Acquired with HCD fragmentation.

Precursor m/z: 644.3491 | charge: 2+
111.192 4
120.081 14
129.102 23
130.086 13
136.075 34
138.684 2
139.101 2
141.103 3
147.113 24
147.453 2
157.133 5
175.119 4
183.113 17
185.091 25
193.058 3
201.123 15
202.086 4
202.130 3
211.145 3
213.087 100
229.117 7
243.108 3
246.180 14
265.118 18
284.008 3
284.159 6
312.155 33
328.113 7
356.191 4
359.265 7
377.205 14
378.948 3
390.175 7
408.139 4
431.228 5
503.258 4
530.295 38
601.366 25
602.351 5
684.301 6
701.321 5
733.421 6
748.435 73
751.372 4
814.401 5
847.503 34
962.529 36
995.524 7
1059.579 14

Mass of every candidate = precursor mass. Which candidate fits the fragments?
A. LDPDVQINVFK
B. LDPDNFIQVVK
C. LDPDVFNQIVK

Which one? C, LDPDVFNQIVK. Ion matches (b and y): 7 for A, 7 for B and 10 for C.

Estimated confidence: secure, 99%
Peak identities:
int. DP	213.087
y6	748.435
y9(2+)	530.295
y8	962.529
y7	847.503
int. PDV	312.155
int. DP-28	185.091
y5	601.366
y1	147.113
y1-18	129.102
a2	201.123
y9	1059.579
y2	246.180
Imm-F	120.081
y1-17	130.086
int. DPD	328.113
y3	359.265
b2	229.117
int. FNQ	390.175
int. PDVFNQ	701.321
int. NQI	356.191
int. FNQI	503.258
int. NQ	243.108